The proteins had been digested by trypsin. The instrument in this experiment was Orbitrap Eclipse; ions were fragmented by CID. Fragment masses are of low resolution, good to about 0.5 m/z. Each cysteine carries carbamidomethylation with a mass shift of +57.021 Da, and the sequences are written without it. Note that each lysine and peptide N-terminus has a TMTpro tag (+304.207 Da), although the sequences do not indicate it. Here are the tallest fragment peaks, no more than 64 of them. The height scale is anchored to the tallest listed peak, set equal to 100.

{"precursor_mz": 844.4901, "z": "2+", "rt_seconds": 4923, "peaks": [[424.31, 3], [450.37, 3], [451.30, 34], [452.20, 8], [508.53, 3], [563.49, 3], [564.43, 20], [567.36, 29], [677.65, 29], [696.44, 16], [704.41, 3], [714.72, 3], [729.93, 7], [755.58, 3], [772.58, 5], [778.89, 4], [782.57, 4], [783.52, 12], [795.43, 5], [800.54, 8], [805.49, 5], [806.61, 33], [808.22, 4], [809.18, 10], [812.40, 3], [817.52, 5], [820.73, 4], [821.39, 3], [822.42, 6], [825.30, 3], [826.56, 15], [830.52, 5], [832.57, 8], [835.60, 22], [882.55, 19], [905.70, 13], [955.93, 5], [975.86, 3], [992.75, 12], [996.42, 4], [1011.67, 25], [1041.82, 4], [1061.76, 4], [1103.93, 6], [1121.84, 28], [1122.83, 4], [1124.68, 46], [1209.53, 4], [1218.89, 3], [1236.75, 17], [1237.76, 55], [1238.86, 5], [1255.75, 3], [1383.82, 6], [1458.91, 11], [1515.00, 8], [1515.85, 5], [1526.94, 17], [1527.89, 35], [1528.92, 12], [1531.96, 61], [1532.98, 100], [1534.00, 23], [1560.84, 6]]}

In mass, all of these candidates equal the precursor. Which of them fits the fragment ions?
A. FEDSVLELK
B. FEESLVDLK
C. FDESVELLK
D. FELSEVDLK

C - FDESVELLK. Matched b and y ions stand at 12 for A, 7 for B, 15 for C and 7 for D.

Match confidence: 0.99
Fragment assignments:
ion	m/z
a1	424.31
y1	451.30
y1+i	452.20
y2	564.43
b2	567.36
y3	677.65
b3	696.44
b4	783.52
y4	806.61
precursor-H2O^2	835.60
b5	882.55
y5	905.70
y6	992.75
b6	1011.67
y7	1121.84
y7+i	1122.83
b7	1124.68
y8-H2O	1218.89
y8	1236.75
b8	1237.76
b8+i	1238.86